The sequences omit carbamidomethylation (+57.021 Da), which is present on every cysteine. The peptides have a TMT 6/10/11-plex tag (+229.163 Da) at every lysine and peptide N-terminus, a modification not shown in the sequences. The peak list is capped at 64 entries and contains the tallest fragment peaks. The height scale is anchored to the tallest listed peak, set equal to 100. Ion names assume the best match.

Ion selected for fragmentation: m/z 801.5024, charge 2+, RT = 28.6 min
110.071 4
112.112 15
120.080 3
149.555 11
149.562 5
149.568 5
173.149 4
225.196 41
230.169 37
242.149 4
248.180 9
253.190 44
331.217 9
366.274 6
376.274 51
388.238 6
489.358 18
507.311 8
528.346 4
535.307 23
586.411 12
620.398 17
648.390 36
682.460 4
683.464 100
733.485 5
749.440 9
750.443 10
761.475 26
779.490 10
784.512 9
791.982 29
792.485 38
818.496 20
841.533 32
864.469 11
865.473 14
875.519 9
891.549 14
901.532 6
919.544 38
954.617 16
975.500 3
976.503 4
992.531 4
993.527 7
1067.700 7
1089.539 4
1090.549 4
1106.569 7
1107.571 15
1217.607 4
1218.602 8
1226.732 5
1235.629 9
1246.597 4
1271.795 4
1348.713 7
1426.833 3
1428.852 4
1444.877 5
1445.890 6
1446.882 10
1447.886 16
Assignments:
y1 +K: 376.274
y2 +I: 489.358
y3 +P: 586.411
y4 +P: 683.464
y5 +T: 784.512
y6 +G: 841.533
y7 +I: 954.617
y8 +L: 1067.700
y10 +GF: 1271.795
b1 +T: 331.217
b2 +G: 388.238
b3 +F: 535.307
b4 +L: 648.390
b5 +I: 761.475
b6 +G: 818.496
b7 +T: 919.544
b10 +PPI: 1226.732
b7-H2O: 901.532
a3: 507.311
a4: 620.398
a7: 891.549
immonium F: 120.080
intact tag: 230.169
Interpretation: TGFLIGTPPIK (0.99)
Mods: only the fixed ones; Elemental formula: C71[13C]8H130N14[15N]2O18; Matched intensity: 54%; Backbone bonds with an ion: 10 of 10; Protein: Oligopeptide transporter protein (CTHT_0074600, G0SI59); Location: 552-562; Neutral mass: 1600.990 Da

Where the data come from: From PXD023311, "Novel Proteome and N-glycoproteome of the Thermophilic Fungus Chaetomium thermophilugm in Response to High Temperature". This one is from Thermochaetoides thermophila. Conditions of this sample: strain: CGMCC 3.17990; material: mycelium; medium: CCM medium; time: 3 days growth; temperature: 30, 50 and 55 °C mixed in one TMT set; fraction: 14. Digestion enzyme: trypsin. Fragmentation was carried out by HCD, with Q Exactive Plus as the instrument.